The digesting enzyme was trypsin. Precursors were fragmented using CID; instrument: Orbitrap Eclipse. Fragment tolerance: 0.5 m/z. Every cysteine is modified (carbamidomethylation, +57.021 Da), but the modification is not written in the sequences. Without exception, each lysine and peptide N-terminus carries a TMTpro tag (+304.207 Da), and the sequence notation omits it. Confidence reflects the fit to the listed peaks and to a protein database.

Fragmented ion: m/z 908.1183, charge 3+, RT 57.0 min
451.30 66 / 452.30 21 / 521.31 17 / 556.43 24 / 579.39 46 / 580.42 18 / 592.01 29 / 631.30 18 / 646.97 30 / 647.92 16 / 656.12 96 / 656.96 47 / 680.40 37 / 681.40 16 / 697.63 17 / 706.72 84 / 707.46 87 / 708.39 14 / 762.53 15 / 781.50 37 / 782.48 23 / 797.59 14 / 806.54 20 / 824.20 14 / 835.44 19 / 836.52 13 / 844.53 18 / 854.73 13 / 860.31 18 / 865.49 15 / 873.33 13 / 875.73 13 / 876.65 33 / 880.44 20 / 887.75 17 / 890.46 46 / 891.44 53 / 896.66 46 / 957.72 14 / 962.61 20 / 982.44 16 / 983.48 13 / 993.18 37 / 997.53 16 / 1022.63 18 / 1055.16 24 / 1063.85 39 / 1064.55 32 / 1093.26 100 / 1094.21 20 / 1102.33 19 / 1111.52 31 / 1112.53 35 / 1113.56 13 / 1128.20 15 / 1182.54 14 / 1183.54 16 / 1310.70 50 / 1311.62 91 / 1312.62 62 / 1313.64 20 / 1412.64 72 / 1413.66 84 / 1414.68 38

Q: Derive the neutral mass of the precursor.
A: 2721.333 Da = 3 × (m/z − 1.00728).

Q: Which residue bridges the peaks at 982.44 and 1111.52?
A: That is a gap of 129.08, so it matches glutamate (E) (residue mass 129.04).

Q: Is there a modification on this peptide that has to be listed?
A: Modifications to report: none.

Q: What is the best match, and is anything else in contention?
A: ICEQFEAETPTDSETTQK
P(correct): 99%
Could also be: -

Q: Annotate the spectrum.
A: 451.30 [y1+], 452.30 [y1+ isotope], 579.39 [y2+], 580.42 [y2+ isotope], 656.12 [y9++], 680.40 [y3+], 681.40 [y3+ isotope], 706.72 [b9++ or y10++], 781.50 [y4+], 782.48 [y4+ isotope], 806.54 [y12++], 835.44 [b4+], 836.52 [b4+ isotope], 962.61 [b14-H2O++], 982.44 [b5+], 997.53 [y6+], 1111.52 [b6+], 1112.53 [y7+], 1113.56 [y7+ isotope], 1182.54 [b7+], 1310.70 [y9+], 1311.62 [b8+], 1312.62 [b8+ isotope], 1412.64 [b9+]

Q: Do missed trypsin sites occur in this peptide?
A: Zero missed sites.

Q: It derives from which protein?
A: Peroxisomal biogenesis factor 19 (PEX19, P40855), residues 228 to 245.

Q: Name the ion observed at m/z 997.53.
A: m/z 997.53 is due to y6+, that is, the last 6 residues (SETTQK), charge 1+.

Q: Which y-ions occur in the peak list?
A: y1, y2, y3, y4, y6, y7, y9 and y12.